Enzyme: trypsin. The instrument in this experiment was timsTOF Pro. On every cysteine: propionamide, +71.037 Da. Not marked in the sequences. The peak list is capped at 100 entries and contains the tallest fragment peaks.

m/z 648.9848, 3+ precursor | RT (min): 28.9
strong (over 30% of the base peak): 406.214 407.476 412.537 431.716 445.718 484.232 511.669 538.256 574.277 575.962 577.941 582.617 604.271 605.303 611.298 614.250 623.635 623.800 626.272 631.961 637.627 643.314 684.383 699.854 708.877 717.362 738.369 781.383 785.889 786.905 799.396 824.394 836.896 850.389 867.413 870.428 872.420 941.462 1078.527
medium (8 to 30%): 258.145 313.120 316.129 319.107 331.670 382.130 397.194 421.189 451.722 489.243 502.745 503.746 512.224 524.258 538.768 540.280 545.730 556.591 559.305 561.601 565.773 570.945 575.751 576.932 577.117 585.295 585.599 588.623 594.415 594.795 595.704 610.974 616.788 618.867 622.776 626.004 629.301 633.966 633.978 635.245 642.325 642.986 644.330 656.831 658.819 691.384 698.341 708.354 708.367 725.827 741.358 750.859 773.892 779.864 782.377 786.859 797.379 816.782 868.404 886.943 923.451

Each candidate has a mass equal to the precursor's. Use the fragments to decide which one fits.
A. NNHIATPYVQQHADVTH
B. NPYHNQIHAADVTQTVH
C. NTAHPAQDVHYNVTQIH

NPYHNQIHAADVTQTVH, labeled B.

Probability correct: 99%
Fragment annotation:
m/z 484.232: a4+
m/z 502.745: b8++
m/z 512.224: b4+
m/z 524.258: y14+++
m/z 538.256: b9++
m/z 585.295: y5+
m/z 622.776: b11-NH3++
m/z 626.272: b5+
m/z 642.986: precursor-H2O+++
m/z 643.314: precursor-NH3+++
m/z 708.354: y13-H2O++
m/z 717.362: y13++
m/z 781.383: y7-H2O+
m/z 782.377: y7-NH3+
m/z 785.889: y14++
m/z 786.859: b14-NH3++
m/z 799.396: y7+
m/z 836.896: b15-H2O++
m/z 850.389: b7-NH3+
m/z 867.413: b7+
m/z 870.428: y8+
m/z 923.451: y9-H2O+
m/z 941.462: y9+
m/z 1078.527: y10+